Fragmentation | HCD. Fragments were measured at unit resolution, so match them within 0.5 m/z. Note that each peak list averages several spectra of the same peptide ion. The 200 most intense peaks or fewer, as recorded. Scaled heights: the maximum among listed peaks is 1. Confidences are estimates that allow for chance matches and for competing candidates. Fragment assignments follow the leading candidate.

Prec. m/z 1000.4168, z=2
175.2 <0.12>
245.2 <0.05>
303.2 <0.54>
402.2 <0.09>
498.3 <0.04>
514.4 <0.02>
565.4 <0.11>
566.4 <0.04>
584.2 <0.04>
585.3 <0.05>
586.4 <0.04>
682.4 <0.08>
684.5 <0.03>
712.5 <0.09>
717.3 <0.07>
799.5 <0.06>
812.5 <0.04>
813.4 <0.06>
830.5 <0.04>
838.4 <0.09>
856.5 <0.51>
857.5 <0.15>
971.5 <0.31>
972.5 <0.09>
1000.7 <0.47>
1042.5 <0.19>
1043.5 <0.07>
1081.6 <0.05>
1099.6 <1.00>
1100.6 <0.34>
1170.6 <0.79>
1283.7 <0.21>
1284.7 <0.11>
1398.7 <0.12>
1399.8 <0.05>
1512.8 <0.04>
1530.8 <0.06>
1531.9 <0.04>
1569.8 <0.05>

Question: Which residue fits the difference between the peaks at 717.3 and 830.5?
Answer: Difference 113.2, in line with leucine or isoleucine (L/I) (residue mass 113.1).

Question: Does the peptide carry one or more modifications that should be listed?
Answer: None.

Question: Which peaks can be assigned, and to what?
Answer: {"175.2": "y1 +R", "303.2": "y3 +GA", "565.4": "y5 +FD", "712.5": "y6 +F", "799.5": "y7 +S", "856.5": "y8 +G", "971.5": "y9 +D", "1042.5": "y10 +A", "1099.6": "y11 +G", "1170.6": "y12 +A", "1283.7": "y13 +L", "1398.7": "y14 +D", "1512.8": "y15 +N", "1569.8": "y16 +G", "245.2": "b2 +ED", "717.3": "b7", "830.5": "b8 +L", "838.4": "y8-H2O", "1081.6": "y11-H2O", "584.2": "b6-H2O", "585.3": "b6-NH3", "812.5": "b8-H2O", "813.4": "b8-NH3", "566.4": "y5 isotope", "857.5": "y8 isotope", "972.5": "y9 isotope", "1043.5": "y10 isotope", "1100.6": "y11 isotope", "1284.7": "y13 isotope", "1399.8": "y14 isotope"}

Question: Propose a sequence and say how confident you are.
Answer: EDADGNDLAGADGSFFDGAR, 99%